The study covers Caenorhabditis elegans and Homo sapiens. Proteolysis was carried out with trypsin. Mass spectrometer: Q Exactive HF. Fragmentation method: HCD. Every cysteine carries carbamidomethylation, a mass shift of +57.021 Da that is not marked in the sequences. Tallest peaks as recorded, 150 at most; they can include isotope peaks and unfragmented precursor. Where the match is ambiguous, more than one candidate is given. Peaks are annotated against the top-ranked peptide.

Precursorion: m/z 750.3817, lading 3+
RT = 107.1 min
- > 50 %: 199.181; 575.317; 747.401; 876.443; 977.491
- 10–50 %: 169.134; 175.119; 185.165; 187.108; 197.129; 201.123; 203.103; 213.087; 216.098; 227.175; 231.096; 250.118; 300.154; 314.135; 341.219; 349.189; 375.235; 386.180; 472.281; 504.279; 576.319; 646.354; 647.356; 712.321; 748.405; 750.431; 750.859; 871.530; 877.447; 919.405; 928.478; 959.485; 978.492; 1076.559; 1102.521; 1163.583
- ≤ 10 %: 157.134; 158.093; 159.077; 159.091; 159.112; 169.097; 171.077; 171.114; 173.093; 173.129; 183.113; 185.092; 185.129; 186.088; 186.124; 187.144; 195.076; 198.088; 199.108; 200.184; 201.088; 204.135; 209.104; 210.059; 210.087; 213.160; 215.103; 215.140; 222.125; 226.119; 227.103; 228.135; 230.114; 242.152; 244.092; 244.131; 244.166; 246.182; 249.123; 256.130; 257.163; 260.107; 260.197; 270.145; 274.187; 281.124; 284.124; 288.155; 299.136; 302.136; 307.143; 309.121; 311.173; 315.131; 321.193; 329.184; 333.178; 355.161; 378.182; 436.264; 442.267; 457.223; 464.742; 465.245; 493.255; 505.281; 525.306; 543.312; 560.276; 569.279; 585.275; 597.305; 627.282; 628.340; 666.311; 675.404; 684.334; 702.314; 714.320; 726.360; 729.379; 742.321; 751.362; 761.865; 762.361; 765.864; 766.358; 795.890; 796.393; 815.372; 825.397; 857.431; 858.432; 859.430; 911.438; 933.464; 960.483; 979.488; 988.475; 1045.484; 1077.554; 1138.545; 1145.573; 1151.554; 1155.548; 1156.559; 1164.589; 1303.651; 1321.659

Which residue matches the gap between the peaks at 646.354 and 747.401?
The gap comes to 101.047. The residue that fits is threonine (T), residue mass 101.048.

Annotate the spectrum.
y1+ +R 175.119 | y2+ +V 274.187 | y3+ +T 375.235 | y4+ +E 504.279 | y5+ +A 575.317 | y6+ +A 646.354 | y7+ +T 747.401 | y8+ +E 876.443 | y9+ +T 977.491 | y10+ +V 1076.559 | y11+ +S 1163.583 | y13+ +GT 1321.659 | b2+ +LL 227.175 | b3+ +N 341.219 | b4+ +T 442.267 | b5+ +T 543.312 | b8+ +AEN 857.431 | b9+ +A 928.478 | y1-NH3+ 158.093 | y2-NH3+ 257.163 | y4-NH3++ 244.131 | y6-H2O+ 628.340 | y8-H2O+ 858.432 | y9-H2O+ 959.485 | y11-H2O+ 1145.573 | y13-H2O+ 1303.651 | b5-H2O+ 525.306 | b7-NH3+ 726.360 | b9-NH3+ 911.438 | a2+ 199.181 | GT internal 159.077 | SV-CO internal 159.112 | SV-H2O internal 169.097 | TA internal 173.093 | VT-CO internal 173.129 | VT-H2O internal 183.113 | TT-H2O internal 185.092 | NA internal 186.088 | SV internal 187.108 | NT-H2O internal 198.088 | AE internal 201.088 | VT internal 201.123 | TT internal 203.103 | TE-H2O internal 213.087 | NT internal 216.098 | LN internal 228.135 | AGT internal 230.114 | TE internal 231.096 | EN internal 244.092 | TSV-H2O internal 270.145 | TAE-H2O internal 284.124 | TSV internal 288.155 | TAE internal 302.136 | LNT-H2O internal 311.173 | AEN internal 315.131 | LNT internal 329.184 | a2+ iso1 200.184 | y4+ iso1 505.281 | y5+ iso1 576.319 | y6+ iso1 647.356 | y7+ iso1 748.405 | y8-H2O+ iso1 859.430 | y8+ iso1 877.447 | y9-H2O+ iso1 960.483 | y9+ iso1 978.492 | y9+ iso2 979.488 | y10+ iso1 1077.554 | y11+ iso1 1164.589

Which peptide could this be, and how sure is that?
LLNTTAENAGTSVTETAAETVR - secure

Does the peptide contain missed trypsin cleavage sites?
None present.

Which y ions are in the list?
y1, y2, y3, y4, y5, y6, y7, y8, y9, y10, y11 and y13.

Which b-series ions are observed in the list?
b2, b3, b4, b5, b8 and b9.

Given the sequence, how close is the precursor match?
Using the theoretical m/z of 750.3800, one obtains an error of +2.2 ppm.